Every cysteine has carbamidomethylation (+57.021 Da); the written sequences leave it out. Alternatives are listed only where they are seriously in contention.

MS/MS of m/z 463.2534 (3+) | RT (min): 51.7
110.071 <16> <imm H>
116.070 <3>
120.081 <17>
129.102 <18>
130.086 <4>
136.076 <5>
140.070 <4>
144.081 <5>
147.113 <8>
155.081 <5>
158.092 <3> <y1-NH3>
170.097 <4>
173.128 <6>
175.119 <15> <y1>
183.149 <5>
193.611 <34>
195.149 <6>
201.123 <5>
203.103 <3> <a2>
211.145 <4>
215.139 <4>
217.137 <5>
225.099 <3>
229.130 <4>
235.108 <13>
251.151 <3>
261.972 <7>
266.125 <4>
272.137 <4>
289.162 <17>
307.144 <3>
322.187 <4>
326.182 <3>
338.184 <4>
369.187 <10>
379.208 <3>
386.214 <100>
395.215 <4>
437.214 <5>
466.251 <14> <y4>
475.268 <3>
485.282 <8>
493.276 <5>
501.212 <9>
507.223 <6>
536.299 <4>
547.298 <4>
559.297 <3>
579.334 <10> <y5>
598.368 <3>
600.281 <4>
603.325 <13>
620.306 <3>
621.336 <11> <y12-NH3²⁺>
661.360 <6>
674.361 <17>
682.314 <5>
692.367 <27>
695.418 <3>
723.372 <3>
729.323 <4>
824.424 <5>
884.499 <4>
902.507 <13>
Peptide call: ETGALSHLLPGHR (90%)
Modifications: none | Chemical formula: C60H98N20O18 | Theoretical neutral mass: 1386.7368 Da | Mass error: +1.1 ppm | Matched intensity: 13% | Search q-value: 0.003 | Residues whose order the peaks leave open: E1-L8, P10-H12
Looks chimeric with: EILHQAPLVPGGR, charge 3, m/z 462.93; its peaks: y3 289.162, y4 386.214, y5 485.282, b4 493.276, y6 598.368, y7 695.418, b8 902.507

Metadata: Digestion protease: trypsin. Instrument: Orbitrap Exploris 480, HCD.